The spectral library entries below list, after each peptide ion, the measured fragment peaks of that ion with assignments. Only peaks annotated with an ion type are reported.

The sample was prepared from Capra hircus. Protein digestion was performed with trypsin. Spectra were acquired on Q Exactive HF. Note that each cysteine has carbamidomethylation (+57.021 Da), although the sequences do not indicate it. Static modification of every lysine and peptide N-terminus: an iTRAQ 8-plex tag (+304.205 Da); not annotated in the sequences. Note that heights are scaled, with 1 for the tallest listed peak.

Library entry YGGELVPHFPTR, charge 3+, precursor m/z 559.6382
- 102.0550 (0.174) <imm(E)>
- 110.0713 (0.302) <imm(H)>
- 136.0759 (0.089) <imm(Y)>
- 158.0926 (0.027) <y1-NH3>
- 175.1189 (0.211) <y1>
- 187.0712 (0.033) <GE internal>
- 199.1077 (0.027) <PT internal>
- 207.1240 (0.118) <PH-CO internal>
- 235.1191 (0.680) <PH internal>
- 244.0930 (0.062) <GGE internal>
- 257.1398 (0.101) <HF-CO internal>
- 259.1389 (0.029) <y2-NH3>
- 285.1346 (0.113) <HF internal>
- 329.1776 (0.234) <y5++>
- 356.1926 (0.165) <y3-NH3>
- 373.2196 (0.399) <y3>
- 377.7030 (0.076) <y6++>
- 382.1883 (0.128) <PHF internal>
- 440.2790 (0.069) <a1>
- 468.2726 (0.260) <b1>
- 503.2627 (0.089) <y4-NH3>
- 520.2884 (0.467) <y4>
- 525.2949 (0.095) <b2>
- 582.3150 (0.234) <b3>
- 657.3467 (0.208) <y5>
- 683.3627 (0.274) <a4>
- 711.3579 (1.000) <b4>
- 737.3713 (0.053) <y6-NH3>
- 754.3998 (0.695) <y6>
- 824.4410 (0.311) <b5>
- 853.4696 (0.037) <y7>
- 923.5161 (0.061) <b6>
How sure: 99%

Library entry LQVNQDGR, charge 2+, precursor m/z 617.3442
- 101.0713 (0.101) <imm(Q)>
- 112.0872 (0.140) <imm(R-NH3)>
- 158.0926 (0.142) <y1-NH3>
- 175.1191 (0.194) <y1>
- 215.1143 (0.098) <y2-NH3>
- 232.1408 (1.000) <y2>
- 243.1101 (0.081) <NQ internal>
- 305.2110 (0.107) <whole tag>
- 347.1678 (0.059) <y3>
- 418.2926 (0.337) <b1>
- 546.3513 (0.201) <b2>
- 572.2444 (0.126) <y5-NH3>
- 589.2682 (0.197) <y5>
- 688.3425 (0.278) <y6>
- 759.4689 (0.078) <b4>
- 799.3692 (0.131) <y7-NH3>
- 816.3944 (0.321) <y7>
How sure: 99%

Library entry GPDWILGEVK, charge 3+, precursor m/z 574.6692
- 102.0550 (0.133) <imm(E)>
- 159.0770 (0.051) <GE-CO internal>
- 159.0914 (0.761) <imm(W)>
- 171.1130 (0.122) <LG internal>
- 187.0688 (0.103) <GE internal>
- 213.0876 (0.029) <PD internal>
- 300.1550 (0.101) <LGE internal>
- 305.2085 (0.166) <whole tag>
- 362.2299 (0.521) <b1>
- 451.3138 (0.750) <y1>
- 550.3821 (0.284) <y2>
- 679.4255 (0.053) <y3>
- 718.4353 (0.033) <y4-H2O>
- 732.3943 (0.366) <a4>
- 736.4459 (0.359) <y4>
- 760.3886 (1.000) <b4>
- 845.4802 (0.086) <a5>
- 849.5273 (0.144) <y5>
- 873.4731 (0.330) <b5>
- 986.5569 (0.031) <b6>
How sure: 99%

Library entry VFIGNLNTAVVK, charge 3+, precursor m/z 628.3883
- 172.0723 (0.073) <GN internal>
- 173.0927 (0.093) <TA internal>
- 228.1340 (0.107) <NL internal>
- 376.2833 (0.120) <a1>
- 404.2769 (0.948) <b1>
- 451.3140 (0.822) <y1>
- 523.3516 (0.150) <a2>
- 550.3839 (0.714) <y2>
- 551.3441 (0.935) <b2>
- 573.3362 (0.142) <y8-NH3++>
- 573.8392 (0.151) <y8-NH3++ isotope>
- 636.4312 (0.119) <a3>
- 649.4532 (0.257) <y3>
- 664.4283 (0.403) <b3>
- 720.4810 (0.129) <y4>
- 721.4475 (0.384) <b4>
- 835.4924 (1.000) <b5>
- 920.5856 (0.065) <a6>
- 948.5823 (0.219) <b6>
How sure: 99%

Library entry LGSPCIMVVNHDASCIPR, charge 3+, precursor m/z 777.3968
- 104.0531 (0.558) <imm(M)>
- 110.0714 (0.858) <imm(H)>
- 133.0432 (0.149) <imm(C(cam))>
- 175.1193 (0.277) <y1>
- 230.0970 (0.158) <PC-CO internal>
- 252.1082 (0.164) <NH internal>
- 253.0953 (0.128) <HD internal>
- 255.1458 (0.333) <y2-NH3>
- 258.0914 (0.294) <PC internal>
- 272.1720 (0.345) <y2>
- 305.2098 (0.252) <whole tag>
- 371.1779 (0.174) <PCI internal>
- 385.2558 (0.130) <y3>
- 390.3014 (0.116) <a1>
- 418.2938 (0.661) <b1>
- 475.3160 (0.284) <b2>
- 478.2272 (0.175) <y8++>
- 502.2157 (0.133) <PCIM internal>
- 534.3503 (0.155) <a3>
- 544.3362 (0.319) <b3-H2O>
- 562.3464 (1.000) <b3>
- 632.3207 (0.195) <y5>
- 703.3569 (0.980) <y6>
- 791.4382 (0.176) <a5>
- 818.3817 (0.604) <y7>
- 819.4252 (0.975) <b5>
- 932.5167 (0.551) <b6>
- 955.4466 (0.246) <y8>
- 1052.4697 (0.113) <y9-NH3>
- 1063.5520 (0.291) <b7>
- 1069.4847 (0.465) <y9>
- 1151.5427 (0.090) <y10-NH3>
- 1168.5601 (0.452) <y10>
- 1267.6165 (0.185) <y11>
- 1398.6613 (0.203) <y12>
How sure: 99%

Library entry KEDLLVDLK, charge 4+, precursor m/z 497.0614
- 102.0549 (0.024) <imm(E)>
- 201.1236 (0.084) <DL-CO internal>
- 215.1030 (0.014) <VD internal>
- 229.1180 (0.013) <DL internal>
- 282.7025 (0.013) <y2++>
- 305.2087 (0.053) <whole tag>
- 369.2556 (0.093) <b1++>
- 433.7762 (0.048) <b2++>
- 451.3136 (0.292) <y1>
- 491.2903 (1.000) <b3++>
- 547.8322 (0.290) <b4++>
- 564.3976 (0.077) <y2>
- 604.3749 (0.102) <b5++>
- 661.4153 (0.015) <y3-H2O>
- 679.4254 (0.068) <y3>
- 711.4205 (0.035) <b7++>
- 778.4892 (0.017) <y4>
How sure: 99%